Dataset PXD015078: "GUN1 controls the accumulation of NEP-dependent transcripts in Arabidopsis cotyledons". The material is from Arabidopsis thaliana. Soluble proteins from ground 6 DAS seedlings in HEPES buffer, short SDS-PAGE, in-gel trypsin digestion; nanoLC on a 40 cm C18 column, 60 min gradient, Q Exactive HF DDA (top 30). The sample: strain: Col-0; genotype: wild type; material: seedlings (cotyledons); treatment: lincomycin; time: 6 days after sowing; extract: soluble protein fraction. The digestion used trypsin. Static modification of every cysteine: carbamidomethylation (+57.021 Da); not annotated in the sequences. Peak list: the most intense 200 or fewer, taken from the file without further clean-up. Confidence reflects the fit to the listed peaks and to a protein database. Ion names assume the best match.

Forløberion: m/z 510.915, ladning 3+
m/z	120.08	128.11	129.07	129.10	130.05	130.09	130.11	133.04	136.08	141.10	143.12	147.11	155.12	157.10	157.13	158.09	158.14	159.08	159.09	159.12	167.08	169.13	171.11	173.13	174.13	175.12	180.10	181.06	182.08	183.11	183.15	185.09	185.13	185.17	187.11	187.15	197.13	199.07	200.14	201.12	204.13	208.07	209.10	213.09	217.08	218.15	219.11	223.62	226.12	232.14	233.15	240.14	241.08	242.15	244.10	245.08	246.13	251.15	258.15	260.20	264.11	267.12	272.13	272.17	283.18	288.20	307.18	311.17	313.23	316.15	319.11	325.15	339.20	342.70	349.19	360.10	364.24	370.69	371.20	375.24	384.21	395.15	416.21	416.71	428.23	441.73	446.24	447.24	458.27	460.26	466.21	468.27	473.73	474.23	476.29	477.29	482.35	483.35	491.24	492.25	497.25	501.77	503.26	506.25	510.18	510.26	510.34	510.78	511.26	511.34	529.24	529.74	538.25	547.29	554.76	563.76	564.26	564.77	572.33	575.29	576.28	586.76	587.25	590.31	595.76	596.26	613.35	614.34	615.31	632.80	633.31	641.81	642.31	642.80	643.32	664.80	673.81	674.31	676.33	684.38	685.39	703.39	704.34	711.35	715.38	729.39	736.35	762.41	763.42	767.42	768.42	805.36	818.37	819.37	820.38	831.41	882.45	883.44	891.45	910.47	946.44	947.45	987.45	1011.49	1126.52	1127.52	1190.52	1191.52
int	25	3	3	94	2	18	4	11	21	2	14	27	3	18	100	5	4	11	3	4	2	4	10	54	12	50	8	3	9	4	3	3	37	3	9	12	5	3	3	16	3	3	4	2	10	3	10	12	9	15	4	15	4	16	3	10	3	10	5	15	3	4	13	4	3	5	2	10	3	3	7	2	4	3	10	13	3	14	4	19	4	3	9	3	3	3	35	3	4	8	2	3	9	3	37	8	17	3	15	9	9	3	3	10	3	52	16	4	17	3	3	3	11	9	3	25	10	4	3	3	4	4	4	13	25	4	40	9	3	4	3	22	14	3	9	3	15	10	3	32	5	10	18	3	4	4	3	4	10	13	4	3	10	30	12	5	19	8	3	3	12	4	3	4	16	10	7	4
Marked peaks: 157.13 is a2; 175.12 is y1; 613.35 is y5; 476.29 is y4; 185.13 is b2; 684.38 is y6; 563.76 is y10-CH4SO²⁺; 595.76 is y10²⁺; 641.81 is y12-CH4SO²⁺; 375.24 is y3; 882.45 is y8-CH4SO; 242.15 is b3; 1126.52 is y10-CH4SO; 673.81 is y12²⁺; 642.31 is y12-CH4SO²⁺ isotope; 360.10 is DED internal; 767.42 is y7-CH4SO; 272.13 is GVD internal; 946.44 is y8; 538.25 is y9²⁺; 674.31 is y12²⁺ isotope; 564.26 is y10-CH4SO²⁺ isotope; 506.25 is y9-CH4SO²⁺; 416.21 is y7²⁺; 473.73 is y8²⁺; 477.29 is y4 isotope; 883.44 is y8-CH4SO isotope; 1190.52 is y10; 288.20 is y2; 831.41 is y7; 158.09 is y1-NH3; 1011.49 is y9-CH4SO; 564.77 is y10-CH4SO²⁺ 2nd isotope; 384.21 is y7-CH4SO²⁺; 458.27 is y4-H2O; 587.25 is y10-NH3²⁺; 1191.52 is y10 isotope; 158.14 is a2 isotope; 596.26 is y10²⁺ isotope; 586.76 is y10-H2O²⁺; 768.42 is y7-CH4SO isotope; 474.23 is y8²⁺ isotope; 441.73 is y8-CH4SO²⁺; 664.80 is y12-H2O²⁺; 342.70 is y6²⁺; 529.74 is y9-H2O²⁺ isotope; 642.80 is y12-CH4SO²⁺ 2nd isotope; 529.24 is y9-H2O²⁺; 307.18 is y5²⁺
Ranked matches:
  ALGVDEDM[Oxidation]AHTSIR - 99%
Molecular formula: C62H103N19O24S | Bond coverage: 12 of 13 | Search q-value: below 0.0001 | Order taken from the database: A1-L2